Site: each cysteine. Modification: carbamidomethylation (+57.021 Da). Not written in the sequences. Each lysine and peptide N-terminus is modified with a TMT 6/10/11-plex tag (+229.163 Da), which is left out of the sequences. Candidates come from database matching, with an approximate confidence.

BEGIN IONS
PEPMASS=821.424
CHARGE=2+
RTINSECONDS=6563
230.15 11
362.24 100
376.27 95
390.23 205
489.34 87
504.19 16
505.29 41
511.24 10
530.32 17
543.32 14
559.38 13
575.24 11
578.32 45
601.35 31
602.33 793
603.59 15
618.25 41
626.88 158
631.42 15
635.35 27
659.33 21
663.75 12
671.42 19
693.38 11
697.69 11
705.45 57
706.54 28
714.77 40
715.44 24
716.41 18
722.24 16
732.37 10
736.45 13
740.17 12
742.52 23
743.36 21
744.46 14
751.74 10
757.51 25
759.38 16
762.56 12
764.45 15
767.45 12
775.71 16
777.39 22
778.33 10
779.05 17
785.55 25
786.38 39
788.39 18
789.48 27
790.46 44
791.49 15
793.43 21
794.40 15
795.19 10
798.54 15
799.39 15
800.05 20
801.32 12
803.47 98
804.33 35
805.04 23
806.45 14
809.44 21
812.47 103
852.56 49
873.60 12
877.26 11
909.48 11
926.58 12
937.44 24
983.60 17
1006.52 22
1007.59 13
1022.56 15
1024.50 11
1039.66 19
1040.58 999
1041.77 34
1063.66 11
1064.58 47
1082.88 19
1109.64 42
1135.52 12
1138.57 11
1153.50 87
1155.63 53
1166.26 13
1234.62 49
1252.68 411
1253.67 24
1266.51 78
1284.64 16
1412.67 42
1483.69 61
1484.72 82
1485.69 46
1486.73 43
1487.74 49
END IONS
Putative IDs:
* CPN(+0.98)GMFSEIK, probability 0.99
Modified residues: deamidation on N3
Share of listed intensity explained: 69%
Source protein: DNA ligase 3 (LIG3, P49916)
Assignments: 362.24 a1, 376.27 y1, 390.23 b1, 489.34 y2, 578.32 y8++, 601.35 y3-NH3, 602.33 b3, 626.88 y9++, 659.33 b4, 705.45 y4, 706.54 y4 M+1, 790.46 b5, 791.49 b5 M+1, 812.47 parent-H2O++, 852.56 y5, 937.44 b6, 1006.52 b7-H2O, 1007.59 b7-H2O M+1, 1040.58 y7, 1041.77 y7 M+1, 1153.50 b8, 1155.63 y8, 1234.62 y9-H2O, 1252.68 y9, 1253.67 y9 M+1, 1266.51 b9

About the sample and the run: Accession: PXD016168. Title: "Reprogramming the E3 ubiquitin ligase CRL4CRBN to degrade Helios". The biological source of the sample is Homo sapiens. Sample conditions: run type: fraction series; strain: Jurkat; material: cells; health: T-cell acute lymphoblastic leukemia cell line; time: 4 hours; tmt channels: vehicle (DMSO) x3, ALV1 1 µM, ALV2 1 µM; fraction: 7. Enzyme: trypsin. Fragmentation: CID; instrument: Orbitrap Fusion Lumos. Expect fragment mass errors of up to 0.5 m/z.